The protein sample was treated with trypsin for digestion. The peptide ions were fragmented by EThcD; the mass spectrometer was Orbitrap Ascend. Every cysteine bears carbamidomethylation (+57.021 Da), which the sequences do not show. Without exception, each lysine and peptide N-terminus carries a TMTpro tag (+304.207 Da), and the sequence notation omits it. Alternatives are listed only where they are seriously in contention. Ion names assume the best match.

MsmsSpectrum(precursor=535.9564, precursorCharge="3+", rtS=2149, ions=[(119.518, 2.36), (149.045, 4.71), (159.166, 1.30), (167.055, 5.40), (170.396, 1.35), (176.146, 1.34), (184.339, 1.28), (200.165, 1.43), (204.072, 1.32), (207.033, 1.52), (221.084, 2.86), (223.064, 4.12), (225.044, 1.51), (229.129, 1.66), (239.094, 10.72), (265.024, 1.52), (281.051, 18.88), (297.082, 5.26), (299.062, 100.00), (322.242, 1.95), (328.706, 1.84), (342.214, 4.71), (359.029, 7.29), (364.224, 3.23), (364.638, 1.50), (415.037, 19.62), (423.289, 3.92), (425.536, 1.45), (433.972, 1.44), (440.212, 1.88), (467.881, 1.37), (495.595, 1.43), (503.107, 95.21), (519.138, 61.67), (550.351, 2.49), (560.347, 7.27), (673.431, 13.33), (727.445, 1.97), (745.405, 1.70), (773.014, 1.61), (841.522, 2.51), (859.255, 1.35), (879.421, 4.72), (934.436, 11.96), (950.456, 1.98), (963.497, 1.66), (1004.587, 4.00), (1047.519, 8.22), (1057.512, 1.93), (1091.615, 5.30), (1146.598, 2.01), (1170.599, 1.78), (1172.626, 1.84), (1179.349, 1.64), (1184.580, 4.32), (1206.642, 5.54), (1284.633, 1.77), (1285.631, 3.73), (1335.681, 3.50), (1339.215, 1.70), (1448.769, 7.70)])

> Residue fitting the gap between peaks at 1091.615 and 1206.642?
That is a gap of 115.027, so it matches aspartate (D) (residue mass 115.027).

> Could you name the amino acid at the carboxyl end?
Arginine, written R.

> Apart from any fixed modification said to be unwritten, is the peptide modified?
Modifications to report: none.

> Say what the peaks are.
  879.421 y7
  440.212 y7(2+)
  950.456 y8
  934.436 z8
  1047.519 z9
  1184.580 z10
  328.706 b3(2+)
  727.445 b4
  364.224 b4(2+)
  423.289 c1
  560.347 c2
  673.431 c3
  841.522 c5
  1004.587 c6
  1091.615 c7
  1206.642 c8
  1335.681 c9
  1448.769 c10

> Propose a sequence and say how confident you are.
THLAPYSDELR (prob. 99%)

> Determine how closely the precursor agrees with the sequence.
The expected m/z is 535.9567, making the error -0.6 ppm.

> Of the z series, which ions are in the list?
z8, z9 and z10.